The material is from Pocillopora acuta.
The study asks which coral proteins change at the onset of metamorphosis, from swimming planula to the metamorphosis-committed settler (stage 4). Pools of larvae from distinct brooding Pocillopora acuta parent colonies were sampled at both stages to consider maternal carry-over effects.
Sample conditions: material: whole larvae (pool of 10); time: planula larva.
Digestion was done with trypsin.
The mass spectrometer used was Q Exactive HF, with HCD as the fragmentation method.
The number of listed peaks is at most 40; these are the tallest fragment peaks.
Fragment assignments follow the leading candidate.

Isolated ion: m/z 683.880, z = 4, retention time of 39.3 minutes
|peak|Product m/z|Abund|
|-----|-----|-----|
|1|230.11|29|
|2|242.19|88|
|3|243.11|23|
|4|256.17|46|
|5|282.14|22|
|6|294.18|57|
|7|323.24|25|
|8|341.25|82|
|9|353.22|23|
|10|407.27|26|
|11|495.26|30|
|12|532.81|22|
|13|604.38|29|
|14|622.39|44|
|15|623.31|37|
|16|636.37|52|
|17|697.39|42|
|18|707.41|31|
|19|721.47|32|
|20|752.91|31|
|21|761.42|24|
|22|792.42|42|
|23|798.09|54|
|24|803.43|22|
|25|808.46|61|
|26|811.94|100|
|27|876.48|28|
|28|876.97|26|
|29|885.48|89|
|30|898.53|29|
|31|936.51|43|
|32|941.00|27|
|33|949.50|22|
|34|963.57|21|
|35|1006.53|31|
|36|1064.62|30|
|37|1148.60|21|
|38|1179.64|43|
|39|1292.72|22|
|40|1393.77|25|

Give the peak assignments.
294.18 y2+
407.27 y3+
636.37 y5+
707.41 y6+
808.46 y7+
936.51 y8+
1064.62 y9+
532.81 y9++
1179.64 y10+
1292.72 y11+
1393.77 y12+
697.39 y12++
761.42 y13++
811.94 y14++
885.48 y15++
949.50 y16++
1006.53 y17++
798.09 y21+++
242.19 b2+
341.25 b3+
622.39 b6+
721.47 b7+
963.57 b9+
752.91 y13-NH3++
803.43 y14-NH3++
876.48 y15-H2O++
876.97 y15-NH3++
941.00 y16-NH3++
323.24 b3-H2O+
604.38 b6-H2O+
230.11 internal TQ
243.11 internal NQ
282.14 internal PPS
495.26 internal PPSVN

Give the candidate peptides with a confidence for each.
LKVPPSVNQFTQTLDKQTATQLFK
Confidence: 99%

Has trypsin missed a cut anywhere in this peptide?
Yes, 2: after K2 and K16.